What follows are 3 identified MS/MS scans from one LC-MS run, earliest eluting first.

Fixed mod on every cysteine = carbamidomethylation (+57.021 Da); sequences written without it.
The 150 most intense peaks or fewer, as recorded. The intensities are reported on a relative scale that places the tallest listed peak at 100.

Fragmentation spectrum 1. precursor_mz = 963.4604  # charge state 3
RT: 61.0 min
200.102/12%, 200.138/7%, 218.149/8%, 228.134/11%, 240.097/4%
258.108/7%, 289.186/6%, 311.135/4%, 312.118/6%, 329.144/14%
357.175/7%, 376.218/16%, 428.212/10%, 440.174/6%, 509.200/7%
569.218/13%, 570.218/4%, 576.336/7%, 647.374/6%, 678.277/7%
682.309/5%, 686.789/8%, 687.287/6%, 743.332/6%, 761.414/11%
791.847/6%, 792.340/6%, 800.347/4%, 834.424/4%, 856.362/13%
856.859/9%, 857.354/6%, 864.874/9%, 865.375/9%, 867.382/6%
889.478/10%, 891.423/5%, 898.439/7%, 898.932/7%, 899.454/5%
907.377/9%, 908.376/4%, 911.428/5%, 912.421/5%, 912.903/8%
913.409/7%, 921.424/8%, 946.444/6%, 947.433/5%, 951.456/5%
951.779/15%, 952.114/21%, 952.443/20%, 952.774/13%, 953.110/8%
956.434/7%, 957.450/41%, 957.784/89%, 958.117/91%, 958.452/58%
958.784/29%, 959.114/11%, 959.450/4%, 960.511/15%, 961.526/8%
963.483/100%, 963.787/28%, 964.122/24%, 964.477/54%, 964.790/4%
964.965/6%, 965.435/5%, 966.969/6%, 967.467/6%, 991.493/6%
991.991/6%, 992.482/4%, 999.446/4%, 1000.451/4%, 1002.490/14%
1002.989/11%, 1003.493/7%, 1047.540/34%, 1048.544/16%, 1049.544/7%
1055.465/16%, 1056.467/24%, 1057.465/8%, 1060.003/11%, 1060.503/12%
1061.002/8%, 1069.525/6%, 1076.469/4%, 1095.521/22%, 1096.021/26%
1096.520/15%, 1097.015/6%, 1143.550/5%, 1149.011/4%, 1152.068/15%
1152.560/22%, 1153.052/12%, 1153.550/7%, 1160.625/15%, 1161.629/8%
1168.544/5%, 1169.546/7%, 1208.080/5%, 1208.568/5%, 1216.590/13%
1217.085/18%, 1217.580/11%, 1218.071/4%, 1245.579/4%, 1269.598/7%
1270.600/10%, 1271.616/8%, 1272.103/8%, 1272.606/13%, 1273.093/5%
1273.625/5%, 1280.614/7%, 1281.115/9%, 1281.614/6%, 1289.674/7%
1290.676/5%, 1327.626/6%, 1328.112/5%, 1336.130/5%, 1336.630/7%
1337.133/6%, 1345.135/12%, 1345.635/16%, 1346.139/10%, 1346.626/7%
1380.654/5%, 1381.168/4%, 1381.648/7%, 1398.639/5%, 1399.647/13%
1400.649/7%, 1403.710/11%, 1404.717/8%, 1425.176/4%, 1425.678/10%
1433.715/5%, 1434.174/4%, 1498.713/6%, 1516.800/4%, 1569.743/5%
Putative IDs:
1. QAEQELADAHEQLNELSAQNASISAAK plus a sodium ion in place of a proton (+21.982 Da), site not determined: 0.90
Ion assignments:
- 958.117: precursor-NH3^3+i
- 957.784: precursor-NH3^3
- 958.452: precursor-NH3^3+2i
- 957.450: precursor-H2O^3
- 1047.540: y11
- 958.784: precursor-NH3^3+3i
- 1096.021: y21^2+i
- 1095.521: y21^2
- 1152.560: y22^2+i
- 1217.085: y23^2+i
- 1048.544: y11+i
- 1055.465: b19-H2O^2
- 376.218: y4
- 1345.635: y25^2+i
- 1152.068: y22^2
- 1096.520: y21^2+2i
- 1160.625: y12
- 960.511: y10
- 329.144: b3
- 1002.490: y19^2
- 1216.590: y23^2
- 856.362: b15-NH3^2
- 569.218: b5-NH3
- 200.102: b2
- 1060.503: y20^2+i
- 1345.135: y25^2
- 1153.052: y22^2+2i
- 1002.989: y19^2+i
- 1060.003: y20^2
- 228.134: internal-LN
- 761.414: y8
- 1217.580: y23^2+2i
- 1403.710: y14
- 889.478: y9
- 1346.139: y25^2+2i
- 856.859: b15-NH3^2+i
- 865.375: b15^2+i
- 1281.115: y24^2+i
- 864.874: b15^2
- 1161.629: y12+i
- 686.789: b12^2
- 921.424: b16^2
- 218.149: y2
- 1061.002: y20^2+2i
- 1404.717: y14+i
- 912.903: b16-NH3^2
- 258.108: internal-EQ
- 200.138: y2-H2O
- 1003.493: y19^2+2i
- 898.439: y17^2
- 678.277: b12-NH3^2
- 1280.614: y24^2
- 357.175: internal-LNE
- 1289.674: y13
- 576.336: y6
- 956.434: b9
- 1153.550: y22^2+3i
- 913.409: b16-NH3^2+i
- 1049.544: y11+2i
- 967.467: y18^2+i
- 966.969: y18^2
- 1281.614: y24^2+2i
- 687.287: b12^2+i
- 867.382: b8-H2O
- 1097.015: y21^2+3i
- 440.174: b4-NH3
- 647.374: y7
- 312.118: b3-NH3
- 791.847: b14-NH3^2
- 289.186: y3
- 743.332: b13^2
- 857.354: b15-NH3^2+2i
- 1380.654: y26^2
- 682.309: b6-NH3
- 912.421: b16-H2O^2
- 1143.550: y22-NH3^2
- 1290.676: y13+i
- 570.218: b5-NH3+i
- 1218.071: y23^2+3i
- 1516.800: y15
- 240.097: internal-EQ-H2O
- 311.135: b3-H2O
- 1076.469: b10-NH3
- 800.347: b14^2

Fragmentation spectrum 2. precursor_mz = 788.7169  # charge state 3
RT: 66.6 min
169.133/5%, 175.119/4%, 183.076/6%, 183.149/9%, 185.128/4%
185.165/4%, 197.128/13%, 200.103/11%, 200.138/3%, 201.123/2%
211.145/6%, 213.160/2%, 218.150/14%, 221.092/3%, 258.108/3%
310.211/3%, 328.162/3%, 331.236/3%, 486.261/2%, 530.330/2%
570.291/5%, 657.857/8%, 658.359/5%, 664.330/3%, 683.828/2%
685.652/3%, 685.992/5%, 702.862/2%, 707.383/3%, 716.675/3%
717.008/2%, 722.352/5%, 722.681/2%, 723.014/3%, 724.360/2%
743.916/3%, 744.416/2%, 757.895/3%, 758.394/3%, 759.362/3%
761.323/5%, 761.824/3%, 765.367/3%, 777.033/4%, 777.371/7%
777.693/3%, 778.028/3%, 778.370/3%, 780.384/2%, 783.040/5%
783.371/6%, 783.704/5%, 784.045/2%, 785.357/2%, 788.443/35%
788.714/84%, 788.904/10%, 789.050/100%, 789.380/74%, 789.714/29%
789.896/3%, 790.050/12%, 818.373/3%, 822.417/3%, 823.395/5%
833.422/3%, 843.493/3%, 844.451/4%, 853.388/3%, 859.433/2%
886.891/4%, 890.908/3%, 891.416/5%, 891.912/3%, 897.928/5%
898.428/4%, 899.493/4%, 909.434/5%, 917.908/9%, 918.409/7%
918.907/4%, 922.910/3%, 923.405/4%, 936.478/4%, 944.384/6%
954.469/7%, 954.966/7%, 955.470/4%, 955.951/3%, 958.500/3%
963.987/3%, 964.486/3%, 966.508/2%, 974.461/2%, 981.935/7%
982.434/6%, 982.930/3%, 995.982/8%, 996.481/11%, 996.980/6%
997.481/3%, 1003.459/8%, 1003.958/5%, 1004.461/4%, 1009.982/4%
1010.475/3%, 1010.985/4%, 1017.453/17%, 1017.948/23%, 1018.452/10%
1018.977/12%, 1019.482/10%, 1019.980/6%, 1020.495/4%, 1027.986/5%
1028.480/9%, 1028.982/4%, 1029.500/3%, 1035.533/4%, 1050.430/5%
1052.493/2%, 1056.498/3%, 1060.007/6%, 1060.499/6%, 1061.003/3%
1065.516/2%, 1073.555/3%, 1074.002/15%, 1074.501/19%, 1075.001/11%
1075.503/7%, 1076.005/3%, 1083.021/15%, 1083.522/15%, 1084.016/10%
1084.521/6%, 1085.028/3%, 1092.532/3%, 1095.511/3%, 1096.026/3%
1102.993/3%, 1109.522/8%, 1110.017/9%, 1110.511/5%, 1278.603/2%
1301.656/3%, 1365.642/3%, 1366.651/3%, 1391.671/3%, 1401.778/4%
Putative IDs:
1. AQQELEEAEERADLAEQAIAK, carrying a sodium ion in place of a proton (+21.982 Da) at an undetermined site: 0.90
Ion assignments:
- 789.050: precursor^3+i
- 788.714: precursor^3
- 789.380: precursor^3+2i
- 789.714: precursor^3+3i
- 1017.948: b18^2+i
- 1074.501: b19^2+i
- 1017.453: b18^2
- 1083.021: y19^2
- 1083.522: y19^2+i
- 1074.002: b19^2
- 218.150: y2
- 1075.001: b19^2+2i
- 200.103: b2
- 1018.452: b18^2+2i
- 1084.016: y19^2+2i
- 1110.017: b20^2+i
- 917.908: b16^2
- 1109.522: b20^2
- 657.857: y12^2
- 1075.503: b19^2+3i
- 918.409: b16^2+i
- 981.935: b17^2
- 954.966: y17^2+i
- 954.469: y17^2
- 783.371: precursor-NH3^3+i
- 1084.521: y19^2+3i
- 183.076: b2-NH3
- 982.434: b17^2+i
- 658.359: y12^2+i
- 1110.511: b20^2+2i
- 570.291: b5
- 761.323: b13^2
- 783.704: precursor-NH3^3+2i
- 897.928: y16^2
- 722.352: y19^3
- 1050.430: b9
- 783.040: precursor-NH3^3
- 955.470: y17^2+2i
- 918.907: b16^2+2i
- 898.428: y16^2+i
- 1010.985: y18-H2O^2+2i
- 1009.982: y18-H2O^2
- 761.824: b13^2+i
- 1010.475: y18-H2O^2+i
- 331.236: y3
- 757.895: y14^2
- 843.493: y8
- 982.930: b17^2+2i
- 328.162: b3
- 822.417: y15^2
- 200.138: y2-H2O
- 853.388: b15^2
- 758.394: y14^2+i
- 723.014: y19^3+2i
- 784.045: precursor-NH3^3+3i
- 722.681: y19^3+i
- 201.123: y2-NH3
- 530.330: y5

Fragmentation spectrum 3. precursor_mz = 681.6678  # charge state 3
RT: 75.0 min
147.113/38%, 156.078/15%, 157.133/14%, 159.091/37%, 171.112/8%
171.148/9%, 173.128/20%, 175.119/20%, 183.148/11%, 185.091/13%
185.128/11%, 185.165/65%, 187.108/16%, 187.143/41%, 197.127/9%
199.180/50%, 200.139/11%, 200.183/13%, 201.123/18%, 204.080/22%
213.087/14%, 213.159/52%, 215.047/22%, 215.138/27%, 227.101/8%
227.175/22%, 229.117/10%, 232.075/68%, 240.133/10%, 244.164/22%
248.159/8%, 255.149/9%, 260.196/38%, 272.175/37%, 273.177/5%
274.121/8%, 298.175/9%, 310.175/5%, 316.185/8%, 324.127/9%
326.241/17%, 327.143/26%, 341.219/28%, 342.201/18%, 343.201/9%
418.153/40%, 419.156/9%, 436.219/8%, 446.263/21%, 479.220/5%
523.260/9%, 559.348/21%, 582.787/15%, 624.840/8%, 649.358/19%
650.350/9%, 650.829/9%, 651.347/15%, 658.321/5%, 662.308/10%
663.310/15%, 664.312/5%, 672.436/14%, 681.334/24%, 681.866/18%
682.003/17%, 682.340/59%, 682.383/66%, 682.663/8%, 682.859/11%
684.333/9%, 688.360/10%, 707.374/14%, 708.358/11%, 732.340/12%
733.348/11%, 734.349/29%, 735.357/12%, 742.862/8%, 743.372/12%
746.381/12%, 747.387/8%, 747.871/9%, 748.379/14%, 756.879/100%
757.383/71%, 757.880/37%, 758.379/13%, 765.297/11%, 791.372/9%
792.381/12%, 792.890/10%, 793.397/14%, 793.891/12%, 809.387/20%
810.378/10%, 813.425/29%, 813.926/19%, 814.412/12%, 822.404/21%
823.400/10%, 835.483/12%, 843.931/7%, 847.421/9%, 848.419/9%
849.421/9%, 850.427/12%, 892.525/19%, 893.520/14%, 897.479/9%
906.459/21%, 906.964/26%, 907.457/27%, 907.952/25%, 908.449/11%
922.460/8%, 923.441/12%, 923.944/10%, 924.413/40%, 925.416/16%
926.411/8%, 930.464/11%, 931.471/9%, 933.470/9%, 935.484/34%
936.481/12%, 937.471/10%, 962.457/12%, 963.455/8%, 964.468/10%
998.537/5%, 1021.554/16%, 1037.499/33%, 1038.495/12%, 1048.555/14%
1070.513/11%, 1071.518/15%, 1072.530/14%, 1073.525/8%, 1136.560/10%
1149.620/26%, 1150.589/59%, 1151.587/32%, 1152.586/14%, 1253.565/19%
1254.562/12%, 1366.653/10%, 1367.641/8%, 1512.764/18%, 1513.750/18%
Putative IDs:
1. ACWIPDEKEGYLLGEIK with a sodium ion in place of a proton (+21.982 Da) (unlocalised): 0.90
Ion assignments:
- 756.879: y13^2
- 757.383: y13^2+i
- 232.075: b2
- 418.153: b3
- 147.113: y1
- 260.196: y2
- 757.880: y13^2+2i
- 159.091: imm(W)
- 813.425: y14^2
- 906.964: y15^2+i
- 204.080: a2
- 559.348: y5
- 446.263: y4
- 906.459: y15^2
- 892.525: y8
- 813.926: y14^2+i
- 1512.764: y13
- 1021.554: y9
- 672.436: y6
- 748.379: y13-NH3^2
- 758.379: y13^2+3i
- 835.483: y7
- 708.358: y12^2
- 650.829: y11^2
- 419.156: b3+i
- 747.871: y13-H2O^2

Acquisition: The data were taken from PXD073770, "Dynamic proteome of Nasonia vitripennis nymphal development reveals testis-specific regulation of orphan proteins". The material is from Nasonia vitripennis. Peptides were generated by digestion with trypsin. Instrument of acquisition: Q Exactive HF.